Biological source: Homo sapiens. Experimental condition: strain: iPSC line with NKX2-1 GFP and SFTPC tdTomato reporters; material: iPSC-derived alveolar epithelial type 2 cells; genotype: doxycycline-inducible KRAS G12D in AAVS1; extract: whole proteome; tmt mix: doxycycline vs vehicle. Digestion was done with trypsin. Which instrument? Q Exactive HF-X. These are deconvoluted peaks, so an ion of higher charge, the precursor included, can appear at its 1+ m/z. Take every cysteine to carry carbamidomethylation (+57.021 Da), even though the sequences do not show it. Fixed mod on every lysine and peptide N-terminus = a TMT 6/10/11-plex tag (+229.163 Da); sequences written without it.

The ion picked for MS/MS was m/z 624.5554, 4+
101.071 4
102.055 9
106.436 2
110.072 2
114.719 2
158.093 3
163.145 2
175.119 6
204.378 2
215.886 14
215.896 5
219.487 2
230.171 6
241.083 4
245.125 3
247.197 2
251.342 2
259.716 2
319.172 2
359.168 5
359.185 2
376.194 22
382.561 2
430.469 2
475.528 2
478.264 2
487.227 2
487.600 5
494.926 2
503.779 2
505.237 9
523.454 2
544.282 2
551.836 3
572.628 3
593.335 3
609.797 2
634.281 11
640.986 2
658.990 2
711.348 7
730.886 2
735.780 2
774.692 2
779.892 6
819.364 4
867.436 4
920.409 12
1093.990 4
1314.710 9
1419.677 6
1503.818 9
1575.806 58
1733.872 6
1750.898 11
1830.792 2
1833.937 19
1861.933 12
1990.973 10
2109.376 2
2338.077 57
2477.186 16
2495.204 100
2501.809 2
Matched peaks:
- y1 +R, 175.119
- y3 +GS, 319.172
- y4 +G, 376.194
- y5 +E, 505.237
- y6 +E, 634.281
- y8 +GQ, 819.364
- y9 +T, 920.409
- b6+++, 382.561
- b9++ +GEE, 730.886
- b9+++, 487.600
- b10 +D, 1575.806
- b12 +TG, 1733.872
- b12++, 867.436
- b13 +Q, 1861.933
- b14 +E, 1990.973
- y1-NH3, 158.093
- y2-NH3, 245.125
- y4-NH3, 359.168
- y5-H2O, 487.227
- b7-NH3++, 593.335
- b8-NH3, 1314.710
- b10-NH3++, 779.892
- a13, 1833.937
- parent, 2495.204
- imm(Q), 101.071
- imm(E), 102.055
- tag ion, 230.171
What it could be:
  EKEGSRGEEDTGQEEGGSR (0.99)
Mods: only the fixed ones | Formula: C93[13C]8H165N29[15N]2O42 | Calculated monoisotopic mass: 2494.1937 Da | Error: -0.5 ppm | Matched intensity: 64% | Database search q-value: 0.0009 | Protein: E3 ubiquitin-protein ligase HUWE1 (HUWE1, Q7Z6Z7) | Location: 1294-1312 | Species: Homo sapiens | Neutral mass: 2494.192 Da | Residues the ladder does not order: E1-R6, G7-E9, G17-S18